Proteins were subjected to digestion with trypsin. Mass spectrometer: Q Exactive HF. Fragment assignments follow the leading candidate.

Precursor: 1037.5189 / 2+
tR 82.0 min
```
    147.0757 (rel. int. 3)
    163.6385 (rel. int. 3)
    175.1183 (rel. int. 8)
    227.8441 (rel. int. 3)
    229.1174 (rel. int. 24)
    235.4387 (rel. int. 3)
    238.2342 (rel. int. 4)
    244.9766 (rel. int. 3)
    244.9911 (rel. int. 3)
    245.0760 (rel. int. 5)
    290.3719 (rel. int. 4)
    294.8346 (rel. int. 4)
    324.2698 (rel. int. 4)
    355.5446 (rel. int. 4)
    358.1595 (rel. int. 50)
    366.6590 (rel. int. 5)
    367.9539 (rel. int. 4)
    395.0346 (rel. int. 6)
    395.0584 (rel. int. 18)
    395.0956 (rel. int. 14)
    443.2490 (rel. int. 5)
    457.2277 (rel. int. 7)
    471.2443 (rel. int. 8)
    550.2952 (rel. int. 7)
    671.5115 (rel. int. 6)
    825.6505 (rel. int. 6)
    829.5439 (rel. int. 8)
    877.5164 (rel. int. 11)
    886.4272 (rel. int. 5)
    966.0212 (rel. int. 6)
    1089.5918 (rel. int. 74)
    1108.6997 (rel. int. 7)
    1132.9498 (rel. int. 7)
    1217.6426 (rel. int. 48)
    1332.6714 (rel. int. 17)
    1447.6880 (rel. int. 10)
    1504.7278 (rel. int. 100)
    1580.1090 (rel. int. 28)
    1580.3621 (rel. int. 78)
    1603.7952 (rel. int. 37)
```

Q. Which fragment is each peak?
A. y1 (175.1183) | y4 (550.2952) | y7 (877.5164) | y9 (1089.5918) | y11 (1217.6426) | y12 (1332.6714) | y13 (1447.6880) | y14 (1504.7278) | y15 (1603.7952) | b2 (229.1174) | b3 (358.1595) | b4 (471.2443) | a4 (443.2490) | int DE (245.0760) | int DEIV (457.2277)

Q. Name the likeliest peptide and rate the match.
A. IDEIVGDDGAPDLTIFLDR
Estimated probability: 99%
Alternatives: none found